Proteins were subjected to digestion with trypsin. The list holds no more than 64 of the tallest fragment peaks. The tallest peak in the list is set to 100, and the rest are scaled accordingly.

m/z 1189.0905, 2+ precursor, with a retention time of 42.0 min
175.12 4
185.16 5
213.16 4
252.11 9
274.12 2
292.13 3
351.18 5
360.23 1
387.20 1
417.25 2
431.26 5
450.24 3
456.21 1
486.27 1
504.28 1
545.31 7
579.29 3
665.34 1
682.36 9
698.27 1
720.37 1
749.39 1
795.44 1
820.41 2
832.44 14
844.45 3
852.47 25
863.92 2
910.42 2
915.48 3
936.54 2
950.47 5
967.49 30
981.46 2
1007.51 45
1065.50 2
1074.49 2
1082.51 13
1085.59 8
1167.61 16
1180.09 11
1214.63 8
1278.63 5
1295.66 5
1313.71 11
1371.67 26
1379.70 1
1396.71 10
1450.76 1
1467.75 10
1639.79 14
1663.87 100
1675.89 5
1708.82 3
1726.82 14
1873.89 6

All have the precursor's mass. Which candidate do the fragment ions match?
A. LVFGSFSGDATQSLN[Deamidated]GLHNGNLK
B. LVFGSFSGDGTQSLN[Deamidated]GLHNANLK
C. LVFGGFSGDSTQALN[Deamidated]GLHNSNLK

Answer: A

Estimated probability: 99%
Peak assignments:
a2 185.16
b2 213.16
int. HN 252.11
int. FGS-H2O 274.12
int. FGS 292.13
b3 360.23
b4 417.25
y4 431.26
b5-H2O 486.27
b5 504.28
y5 545.31
y6-NH3 665.34
y6 682.36
b7-H2O 720.37
y7 795.44
y16++ 820.41
y8 852.47
y17++ 863.92
b9 910.42
y9-NH3 950.47
y9 967.49
b10 981.46
y21-NH3++ 1074.49
b11 1082.51
y11 1167.61
p-H2O++ 1180.09
y12-NH3 1278.63
y12 1295.66
y13-NH3 1379.70
y13 1396.71
y14 1467.75
y16 1639.79
y17-H2O 1708.82
y17 1726.82
y18 1873.89